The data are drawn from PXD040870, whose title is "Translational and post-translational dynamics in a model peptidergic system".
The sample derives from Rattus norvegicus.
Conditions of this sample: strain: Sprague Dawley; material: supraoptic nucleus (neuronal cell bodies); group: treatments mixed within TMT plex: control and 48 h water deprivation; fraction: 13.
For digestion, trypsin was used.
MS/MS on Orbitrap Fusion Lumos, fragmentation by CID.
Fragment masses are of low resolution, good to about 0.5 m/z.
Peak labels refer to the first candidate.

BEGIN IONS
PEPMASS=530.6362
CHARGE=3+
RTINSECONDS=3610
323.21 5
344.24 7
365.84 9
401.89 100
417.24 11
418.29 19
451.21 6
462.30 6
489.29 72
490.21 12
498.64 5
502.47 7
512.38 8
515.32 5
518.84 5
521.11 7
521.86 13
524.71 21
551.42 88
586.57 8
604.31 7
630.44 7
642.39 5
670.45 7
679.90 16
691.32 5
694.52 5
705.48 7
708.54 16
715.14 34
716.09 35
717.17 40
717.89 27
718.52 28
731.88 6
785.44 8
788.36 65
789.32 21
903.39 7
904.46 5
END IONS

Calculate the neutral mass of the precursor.
Mass (neutral) 1588.887 Da, computed as (m/z − 1.00728) × 3.

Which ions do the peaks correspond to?
489.29 [y(5)], 604.31 [y(6)], 691.32 [y(7)], 788.36 [y(8)], 903.39 [y(9)], 344.24 [b(3) 2+], 401.89 [b(4) 2+], 551.42 [b(7) 2+], 630.44 [b(9) 2+], 679.90 [b(10) 2+], 708.54 [b(11) 2+], 670.45 [b(3)-NH3], 785.44 [b(4)-NH3], 418.29 [y(4) or b(1)], 524.71 [precursor-H2O 3+], 490.21 [y(5) isotope], 789.32 [y(8) isotope], 904.46 [y(9) isotope]

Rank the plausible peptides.
[+304.2071]-LLRDPSDASVGR, probability 0.99

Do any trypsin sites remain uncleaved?
Yes, 1; the enzyme did not cut after R3.

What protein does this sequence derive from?
Secretogranin-1 (Chgb, O35314), residues 85 to 96.

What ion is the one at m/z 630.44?
For m/z 630.44, the assignment is b(9) 2+: the first 9 residues (LLRDPSDAS), charge 2+.